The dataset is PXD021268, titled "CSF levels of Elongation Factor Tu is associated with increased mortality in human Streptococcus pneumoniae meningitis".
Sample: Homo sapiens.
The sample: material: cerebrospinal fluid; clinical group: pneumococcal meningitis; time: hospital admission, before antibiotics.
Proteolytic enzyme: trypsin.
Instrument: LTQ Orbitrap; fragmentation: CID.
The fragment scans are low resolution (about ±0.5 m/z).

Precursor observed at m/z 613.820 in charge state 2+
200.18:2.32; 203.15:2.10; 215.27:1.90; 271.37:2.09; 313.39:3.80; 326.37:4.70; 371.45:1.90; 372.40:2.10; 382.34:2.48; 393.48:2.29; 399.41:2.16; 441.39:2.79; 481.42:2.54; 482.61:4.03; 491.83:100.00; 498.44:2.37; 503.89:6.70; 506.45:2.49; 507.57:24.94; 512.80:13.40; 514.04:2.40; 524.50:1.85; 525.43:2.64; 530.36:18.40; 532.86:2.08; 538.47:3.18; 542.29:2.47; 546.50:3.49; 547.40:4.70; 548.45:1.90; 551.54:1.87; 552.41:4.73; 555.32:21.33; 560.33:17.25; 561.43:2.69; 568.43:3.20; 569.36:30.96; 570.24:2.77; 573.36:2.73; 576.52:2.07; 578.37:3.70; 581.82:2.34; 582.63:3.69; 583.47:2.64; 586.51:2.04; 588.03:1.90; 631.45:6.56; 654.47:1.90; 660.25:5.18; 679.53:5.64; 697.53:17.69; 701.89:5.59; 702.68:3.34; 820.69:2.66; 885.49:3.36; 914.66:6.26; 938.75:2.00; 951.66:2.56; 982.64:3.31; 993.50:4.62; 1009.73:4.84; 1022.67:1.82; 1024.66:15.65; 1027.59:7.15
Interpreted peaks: 200.18 is b2, 203.15 is y2, 313.39 is b3, 382.34 is a4, 393.48 is b4-NH3, 507.57 is b5-H2O, 512.80 is b10²⁺, 525.43 is b5, 530.36 is y5, 568.43 is a6, 569.36 is b11²⁺ or y11-H2O²⁺, 631.45 is y6, 679.53 is b7-H2O, 697.53 is b7, 1009.73 is y10-H2O, 1024.66 is b10, 1027.59 is y10
Best match: AKLPDATPTELA - 0.99
Monoisotopic mass: 1225.6554 Da
Explained intensity: 38%
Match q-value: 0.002
From protein: Vitamin D-binding protein (GC, P02774)
Protein positions: 428-439
Species: Homo sapiens
Observed mass: 1225.625 Da
Specificity: one end was not made by the enzyme
Order taken from the database: A1-K2, P4-D5, P8-E10, L11-A12